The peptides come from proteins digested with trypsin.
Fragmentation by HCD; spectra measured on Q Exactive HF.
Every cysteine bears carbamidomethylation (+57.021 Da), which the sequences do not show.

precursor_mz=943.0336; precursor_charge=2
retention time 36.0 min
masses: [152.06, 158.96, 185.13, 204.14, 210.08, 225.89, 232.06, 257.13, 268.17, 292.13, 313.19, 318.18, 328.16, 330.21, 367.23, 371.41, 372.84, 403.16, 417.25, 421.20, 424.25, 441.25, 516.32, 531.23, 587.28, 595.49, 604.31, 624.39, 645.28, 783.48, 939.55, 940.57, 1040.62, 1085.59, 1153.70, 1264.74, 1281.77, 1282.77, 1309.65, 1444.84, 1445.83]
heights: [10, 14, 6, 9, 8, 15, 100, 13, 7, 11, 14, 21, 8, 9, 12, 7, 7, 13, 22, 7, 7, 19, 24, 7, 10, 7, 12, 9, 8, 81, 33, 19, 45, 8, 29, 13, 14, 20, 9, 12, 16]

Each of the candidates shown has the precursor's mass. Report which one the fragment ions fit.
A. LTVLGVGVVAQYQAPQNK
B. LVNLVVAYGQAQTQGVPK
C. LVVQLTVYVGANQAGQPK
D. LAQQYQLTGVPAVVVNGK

LAQQYQLTGVPAVVVNGK, listed as D.

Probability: 99%
Marked peaks: 783.48 is y(8), 1040.62 is y(11), 939.55 is y(10), 1153.70 is y(12), 516.32 is y(5), 417.25 is y(4), 318.18 is y(3), 1282.77 is y(13) 13C, 441.25 is b(4), 313.19 is b(3), 1281.77 is y(13), 1264.74 is y(13)-NH3, 257.13 is internal QQ, 604.31 is b(5), 367.23 is internal VPAV, 1444.84 is y(14), 292.13 is internal QY, 587.28 is b(5)-NH3, 204.14 is y(2), 328.16 is internal AQQ, 268.17 is internal VPA, 185.13 is b(2)